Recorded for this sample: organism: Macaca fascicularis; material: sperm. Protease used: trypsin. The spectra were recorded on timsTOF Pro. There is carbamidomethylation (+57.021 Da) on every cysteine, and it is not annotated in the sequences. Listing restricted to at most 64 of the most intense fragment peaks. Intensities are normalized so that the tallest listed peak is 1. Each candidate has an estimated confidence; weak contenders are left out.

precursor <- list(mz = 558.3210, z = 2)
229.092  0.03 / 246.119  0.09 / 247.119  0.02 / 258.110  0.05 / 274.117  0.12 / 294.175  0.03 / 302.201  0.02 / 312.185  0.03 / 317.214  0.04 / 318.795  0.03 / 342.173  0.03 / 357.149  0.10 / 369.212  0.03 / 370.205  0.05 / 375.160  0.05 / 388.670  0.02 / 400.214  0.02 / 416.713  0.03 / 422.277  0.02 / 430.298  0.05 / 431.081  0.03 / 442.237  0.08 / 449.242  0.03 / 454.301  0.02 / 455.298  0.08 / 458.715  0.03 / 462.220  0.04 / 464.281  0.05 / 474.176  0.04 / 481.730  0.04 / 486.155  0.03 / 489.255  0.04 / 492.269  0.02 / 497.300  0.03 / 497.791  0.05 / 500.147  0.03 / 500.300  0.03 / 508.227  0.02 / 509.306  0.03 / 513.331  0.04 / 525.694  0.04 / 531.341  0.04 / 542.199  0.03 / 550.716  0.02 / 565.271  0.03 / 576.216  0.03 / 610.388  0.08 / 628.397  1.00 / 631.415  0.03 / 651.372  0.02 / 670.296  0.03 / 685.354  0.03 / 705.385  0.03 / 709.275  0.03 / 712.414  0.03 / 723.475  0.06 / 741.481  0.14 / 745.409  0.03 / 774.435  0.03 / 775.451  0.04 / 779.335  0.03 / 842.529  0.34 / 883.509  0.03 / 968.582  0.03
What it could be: {"SWTIPTLGLK": 0.99}
Mods: none
Precursor mass error: -10.0 ppm
Bond coverage: 6 of 9
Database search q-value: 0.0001
Order taken from the database: S1-W2, G8-K10
Explained peaks:
229.092  0.03 (?) / 246.119  0.09 (a2) / 247.119  0.02 (?) / 258.110  0.05 (?) / 274.117  0.12 (b2) / 294.175  0.03 (?) / 302.201  0.02 (?) / 312.185  0.03 (?) / 317.214  0.04 (y3) / 318.795  0.03 (?) / 342.173  0.03 (?) / 357.149  0.10 (b3-H2O) / 369.212  0.03 (int PTLG) / 370.205  0.05 (?) / 375.160  0.05 (b3) / 388.670  0.02 (?) / 400.214  0.02 (?) / 416.713  0.03 (?) / 422.277  0.02 (?) / 430.298  0.05 (y4) / 431.081  0.03 (?) / 442.237  0.08 (?) / 449.242  0.03 (?) / 454.301  0.02 (?) / 455.298  0.08 (?) / 458.715  0.03 (?) / 462.220  0.04 (?) / 464.281  0.05 (?) / 474.176  0.04 (?) / 481.730  0.04 (?) / 486.155  0.03 (?) / 489.255  0.04 (?) / 492.269  0.02 (?) / 497.300  0.03 (?) / 497.791  0.05 (?) / 500.147  0.03 (?) / 500.300  0.03 (?) / 508.227  0.02 (?) / 509.306  0.03 (?) / 513.331  0.04 (y5-H2O) / 525.694  0.04 (?) / 531.341  0.04 (y5) / 542.199  0.03 (?) / 550.716  0.02 (?) / 565.271  0.03 (?) / 576.216  0.03 (?) / 610.388  0.08 (y6-H2O) / 628.397  1.00 (y6) / 631.415  0.03 (?) / 651.372  0.02 (?) / 670.296  0.03 (?) / 685.354  0.03 (?) / 705.385  0.03 (?) / 709.275  0.03 (?) / 712.414  0.03 (?) / 723.475  0.06 (y7-H2O) / 741.481  0.14 (y7) / 745.409  0.03 (?) / 774.435  0.03 (?) / 775.451  0.04 (?) / 779.335  0.03 (?) / 842.529  0.34 (y8) / 883.509  0.03 (?) / 968.582  0.03 (?)